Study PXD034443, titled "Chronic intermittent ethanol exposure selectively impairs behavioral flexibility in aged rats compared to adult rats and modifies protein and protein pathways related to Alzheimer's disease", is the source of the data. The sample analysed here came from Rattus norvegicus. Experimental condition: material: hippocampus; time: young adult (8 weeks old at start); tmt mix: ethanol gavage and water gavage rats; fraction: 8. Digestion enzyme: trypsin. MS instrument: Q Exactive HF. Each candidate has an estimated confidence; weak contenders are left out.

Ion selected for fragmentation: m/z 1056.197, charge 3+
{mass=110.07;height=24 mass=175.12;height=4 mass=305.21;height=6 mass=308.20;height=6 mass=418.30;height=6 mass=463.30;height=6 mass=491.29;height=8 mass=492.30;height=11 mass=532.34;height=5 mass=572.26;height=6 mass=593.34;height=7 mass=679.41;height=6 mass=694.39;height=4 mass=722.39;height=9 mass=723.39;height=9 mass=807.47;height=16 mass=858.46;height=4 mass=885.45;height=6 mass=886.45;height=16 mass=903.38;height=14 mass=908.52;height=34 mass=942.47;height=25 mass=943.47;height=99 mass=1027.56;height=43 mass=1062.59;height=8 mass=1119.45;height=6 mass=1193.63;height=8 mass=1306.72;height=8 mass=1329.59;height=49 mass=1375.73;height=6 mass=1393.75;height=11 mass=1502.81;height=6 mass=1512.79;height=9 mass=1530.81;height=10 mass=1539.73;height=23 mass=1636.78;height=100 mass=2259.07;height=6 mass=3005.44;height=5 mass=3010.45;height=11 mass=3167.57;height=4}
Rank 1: (+304.21)-INFQTPGMLSHPPIPITDMAEHMER (prob. 99%)
Modifications: a TMTpro tag on the N-terminus
Share of listed intensity explained: 58%
Backbone bonds with an ion: 16 of 24
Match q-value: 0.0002
Measured neutral mass: 3165.569 Da
Order not shown by the fragments: P6-G7, P13-I14, P15-I16, T17-D18, M19-E21, H22-E24
Peak annotations: 110.07 [H immonium], 175.12 [y1], 305.21 [tag ion], 308.20 [PPI internal], 418.30 [b1], 532.34 [b2], 572.26 [y4], 679.41 [b3], 807.47 [b4], 903.38 [y7], 908.52 [b5], 1062.59 [b7], 1119.45 [y9], 1193.63 [b8], 1306.72 [b9], 1329.59 [y11], 1375.73 [b10-H2O], 1393.75 [b10], 1502.81 [a11], 1512.79 [b11-H2O], 1530.81 [b11], 1539.73 [y13], 1636.78 [y14], 2259.07 [y20]